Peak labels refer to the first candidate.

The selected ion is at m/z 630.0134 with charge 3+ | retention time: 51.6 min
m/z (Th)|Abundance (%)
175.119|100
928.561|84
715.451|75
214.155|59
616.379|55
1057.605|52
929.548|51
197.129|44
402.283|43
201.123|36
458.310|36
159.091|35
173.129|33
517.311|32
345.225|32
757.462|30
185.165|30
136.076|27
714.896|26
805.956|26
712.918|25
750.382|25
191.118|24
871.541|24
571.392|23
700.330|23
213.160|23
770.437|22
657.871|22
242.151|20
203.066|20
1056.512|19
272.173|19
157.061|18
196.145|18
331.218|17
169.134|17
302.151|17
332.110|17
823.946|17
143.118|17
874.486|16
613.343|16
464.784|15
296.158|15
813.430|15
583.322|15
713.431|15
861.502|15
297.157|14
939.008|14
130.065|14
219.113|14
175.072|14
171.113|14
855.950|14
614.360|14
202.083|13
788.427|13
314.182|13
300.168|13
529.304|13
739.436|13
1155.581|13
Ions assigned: 143.118 -> internal-GL-CO | 171.113 -> internal-GL | 175.119 -> y1 | 191.118 -> internal-AF-CO | 202.083 -> internal-NS | 214.155 -> a2 | 219.113 -> internal-AF | 242.151 -> b2 | 296.158 -> b3-NH3 | 402.283 -> y3 | 464.784 -> y9++ | 517.311 -> y4 | 529.304 -> y10++ | 614.360 -> y12++ | 616.379 -> y5 | 657.871 -> y13++ | 714.896 -> y14++ | 715.451 -> y6 | 788.427 -> y15++ | 813.430 -> b8-H2O | 823.946 -> y16++ | 871.541 -> y8 | 928.561 -> y9 | 1056.512 -> b11-H2O | 1057.605 -> y10 | 1155.581 -> b12-H2O
First choice: QIAFNSGLEGGVVVDKVR - 0.99
Mods: none | Calculated mass: 1887.0214 Da | Mass error: -1.6 ppm | Bond coverage: 13 of 17 | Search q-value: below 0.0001 | Precursor neutral mass: 1887.018 Da | Order not shown by the fragments: Q1-I2, G7-L8, G11-V12, K16-V17

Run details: The origin of the sample is Frankia alni ACN14a. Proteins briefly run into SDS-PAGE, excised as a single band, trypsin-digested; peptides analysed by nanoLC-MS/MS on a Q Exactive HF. Sample conditions: strain: ACN14a. The enzyme used for digestion was trypsin.